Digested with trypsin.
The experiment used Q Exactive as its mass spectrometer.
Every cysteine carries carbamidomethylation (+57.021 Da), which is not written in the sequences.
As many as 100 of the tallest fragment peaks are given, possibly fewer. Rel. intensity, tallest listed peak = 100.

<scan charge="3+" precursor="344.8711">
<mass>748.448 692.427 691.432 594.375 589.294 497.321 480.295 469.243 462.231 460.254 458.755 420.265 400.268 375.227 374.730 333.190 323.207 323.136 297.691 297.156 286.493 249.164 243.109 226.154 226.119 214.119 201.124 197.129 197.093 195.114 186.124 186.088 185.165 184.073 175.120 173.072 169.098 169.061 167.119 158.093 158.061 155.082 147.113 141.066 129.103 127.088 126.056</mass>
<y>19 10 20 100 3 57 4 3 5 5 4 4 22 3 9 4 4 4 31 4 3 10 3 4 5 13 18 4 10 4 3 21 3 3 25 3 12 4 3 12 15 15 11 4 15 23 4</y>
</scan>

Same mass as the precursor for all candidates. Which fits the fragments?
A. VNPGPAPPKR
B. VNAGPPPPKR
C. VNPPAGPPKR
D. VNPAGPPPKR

It is B, VNAGPPPPKR. Matched b and y ions by option: 5 for A, 10 for B, 5 for C and 7 for D.

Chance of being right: 0.99
Ions assigned:
| m/z | ion |
|---|---|
| 127.088 | int. GP-CO |
| 155.082 | int. GP |
| 158.093 | y(1)-NH3 |
| 167.119 | int. PP-CO |
| 175.120 | y(1) |
| 186.088 | int. NA |
| 186.124 | a(2) |
| 195.114 | int. PP |
| 197.093 | b(2)-NH3 |
| 214.119 | b(2) |
| 226.119 | int. AGP |
| 226.154 | int. PK |
| 243.109 | int. NAG |
| 249.164 | y(4)^2 |
| 297.691 | y(5)^2 |
| 323.207 | int. PPK |
| 374.730 | y(7)^2 |
| 400.268 | y(3) |
| 420.265 | int. PPPK |
| 458.755 | y(9)-NH3^2 |
| 480.295 | y(4)-NH3 |
| 497.321 | y(4) |
| 594.375 | y(5) |
| 691.432 | y(6) |
| 748.448 | y(7) |